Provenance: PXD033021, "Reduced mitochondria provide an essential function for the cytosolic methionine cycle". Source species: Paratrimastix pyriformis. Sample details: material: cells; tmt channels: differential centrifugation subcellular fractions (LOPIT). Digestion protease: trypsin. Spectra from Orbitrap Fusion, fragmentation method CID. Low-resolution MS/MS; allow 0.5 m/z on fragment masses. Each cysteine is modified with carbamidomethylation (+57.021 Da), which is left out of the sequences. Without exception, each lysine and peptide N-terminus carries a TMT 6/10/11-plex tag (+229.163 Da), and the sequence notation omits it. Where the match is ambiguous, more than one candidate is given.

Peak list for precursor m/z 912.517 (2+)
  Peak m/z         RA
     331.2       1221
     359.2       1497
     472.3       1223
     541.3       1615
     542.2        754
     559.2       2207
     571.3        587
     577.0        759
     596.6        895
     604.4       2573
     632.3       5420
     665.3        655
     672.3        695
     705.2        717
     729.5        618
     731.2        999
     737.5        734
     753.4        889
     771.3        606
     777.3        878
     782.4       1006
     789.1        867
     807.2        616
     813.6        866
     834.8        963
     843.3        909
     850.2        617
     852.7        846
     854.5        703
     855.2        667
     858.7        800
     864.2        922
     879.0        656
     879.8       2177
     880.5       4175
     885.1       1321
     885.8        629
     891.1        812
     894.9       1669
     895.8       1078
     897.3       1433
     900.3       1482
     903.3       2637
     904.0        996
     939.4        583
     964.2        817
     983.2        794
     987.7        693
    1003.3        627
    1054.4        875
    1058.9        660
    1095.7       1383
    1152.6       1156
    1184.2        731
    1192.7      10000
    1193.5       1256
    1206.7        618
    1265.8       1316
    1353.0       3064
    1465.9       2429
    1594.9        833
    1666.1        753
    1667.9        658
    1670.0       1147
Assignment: Q[+0.9840]ICPPINVLPSLSR, almost certain
Formula: C78[13C]4H139N20[15N]O23S | Theoretical neutral mass: 1823.0178 Da | Explained intensity: 50% | Source protein: Vacuolar proton pump subunit B (PAPYR_10012, A0ABQ8U8N5) | Residues: 344-357 | Observed mass: 1823.019 Da
Marked peaks:
559.2,y5
672.3,y6
771.3,y7
885.8,y8
1095.7,y10
1192.7,y11
1353.0,y12
1465.9,y13
359.2,b1
472.3,b2
632.3,b3
729.5,b4
939.4,b6
1152.6,b8
1265.8,b9
541.3,y5-H2O
753.4,y7-H2O
331.2,a1
604.4,a3
903.3,precursor-H2O 2+
542.2,y5-H2O isotope